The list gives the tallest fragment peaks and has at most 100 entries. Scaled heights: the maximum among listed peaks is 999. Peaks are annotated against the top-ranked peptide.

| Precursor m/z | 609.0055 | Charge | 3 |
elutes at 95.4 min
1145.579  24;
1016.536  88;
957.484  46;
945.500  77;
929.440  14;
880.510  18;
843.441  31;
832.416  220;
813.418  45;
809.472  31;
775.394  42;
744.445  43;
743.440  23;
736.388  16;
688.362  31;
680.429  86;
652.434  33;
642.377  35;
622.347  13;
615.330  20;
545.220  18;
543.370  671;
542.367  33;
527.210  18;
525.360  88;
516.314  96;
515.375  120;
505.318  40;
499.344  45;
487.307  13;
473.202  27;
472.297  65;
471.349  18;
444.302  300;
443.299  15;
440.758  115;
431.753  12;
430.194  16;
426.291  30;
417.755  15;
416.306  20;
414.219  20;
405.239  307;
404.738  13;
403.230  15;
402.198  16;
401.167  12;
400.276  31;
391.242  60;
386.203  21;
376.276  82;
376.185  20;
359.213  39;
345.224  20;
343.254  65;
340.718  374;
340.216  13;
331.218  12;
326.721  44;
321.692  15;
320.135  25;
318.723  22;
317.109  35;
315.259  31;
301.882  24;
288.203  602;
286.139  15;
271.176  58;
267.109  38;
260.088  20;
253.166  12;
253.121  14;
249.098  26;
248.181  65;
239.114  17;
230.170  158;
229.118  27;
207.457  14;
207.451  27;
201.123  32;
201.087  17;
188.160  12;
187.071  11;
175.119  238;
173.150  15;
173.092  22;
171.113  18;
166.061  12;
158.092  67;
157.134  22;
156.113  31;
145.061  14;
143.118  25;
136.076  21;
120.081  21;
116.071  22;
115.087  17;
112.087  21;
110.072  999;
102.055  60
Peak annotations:
175.119: y1
288.203: y2
403.230: y3
516.314: y4
688.362: y6
775.394: y7
832.416: y8
945.500: y9
1016.536: y10
1145.579: y11
343.254: b1
444.302: b2
543.370: b3
680.429: b4
340.718: b4²⁺
809.472: b5
405.239: b5²⁺
880.510: b6
440.758: b6²⁺
158.092: y1-NH3
271.176: y2-NH3
386.203: y3-NH3
426.291: b2-H2O
525.360: b3-H2O
431.753: b6-H2O²⁺
315.259: a1
416.306: a2
515.375: a3
652.434: a4
143.118: internal-IG-CO
145.061: internal-GS
171.113: internal-IG
173.092: internal-EA-CO
201.087: internal-EA
201.123: internal-TV
229.118: internal-DL
239.114: internal-HE-CO
249.098: internal-HE-H2O
260.088: internal-SGD
267.109: internal-HE
286.139: internal-GDL
317.109: internal-GSGD
401.167: internal-GDLD
102.055: imm(E)
110.072: imm(H)
112.087: imm(R-NH3)
230.170: whole tag
Sequence: (tmt)-LTVHEAIGSGDLDLR
Confidence in the match: 0.99
Monoisotopic mass: 1823.9944 Da | Precursor mass error: +0.1 ppm | Matched intensity: 80% | Bonds covered: 13 of 14 | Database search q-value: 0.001 | Protein match: Myosin-binding protein C, cardiac-type (Mybpc3, O70468) | Protein positions: 252-266 | Termini: one end was not made by the enzyme | Stretches of unproven order: G10-D11

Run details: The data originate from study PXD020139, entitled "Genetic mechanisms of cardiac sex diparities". Derived from Mus musculus. Conditions of this sample: material: heart; mixed conditions: sexes and strains or genotypes in one TMT set; fraction: 3. Protease used: trypsin. Recorded with HCD fragmentation (instrument: Q Exactive HF).